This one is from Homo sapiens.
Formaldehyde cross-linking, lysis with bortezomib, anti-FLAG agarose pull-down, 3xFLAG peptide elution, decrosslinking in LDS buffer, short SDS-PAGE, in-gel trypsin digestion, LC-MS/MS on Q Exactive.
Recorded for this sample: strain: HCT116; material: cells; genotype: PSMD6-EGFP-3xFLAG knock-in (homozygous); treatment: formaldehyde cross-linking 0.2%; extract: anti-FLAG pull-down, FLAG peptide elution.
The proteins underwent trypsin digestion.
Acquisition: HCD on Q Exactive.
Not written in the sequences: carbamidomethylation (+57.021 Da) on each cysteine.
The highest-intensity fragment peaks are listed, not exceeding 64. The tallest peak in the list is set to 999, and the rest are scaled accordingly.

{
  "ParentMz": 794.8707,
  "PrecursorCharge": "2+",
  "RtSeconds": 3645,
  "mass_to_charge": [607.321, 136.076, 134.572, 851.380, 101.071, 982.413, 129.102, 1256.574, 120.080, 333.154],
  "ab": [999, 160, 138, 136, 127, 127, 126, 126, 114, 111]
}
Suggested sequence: FGQYNKEDPTSFR [probable, 90%]
PTMs: none
Calculated mass: 1587.7318 Da
Precursor mass error: -3.1 ppm
Matched intensity: 88%
Backbone bonds with an ion: 3 of 12
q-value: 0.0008
Source protein: Protein transport protein Sec23B (SEC23B, Q15437)
Taxon: Homo sapiens
Observed mass: 1587.727 Da
Peak labels:
mz,ion
101.071,Imm-Q
120.080,Imm-F
136.076,Imm-Y
333.154,b3
607.321,y5
851.380,y7
982.413,b8
1256.574,y10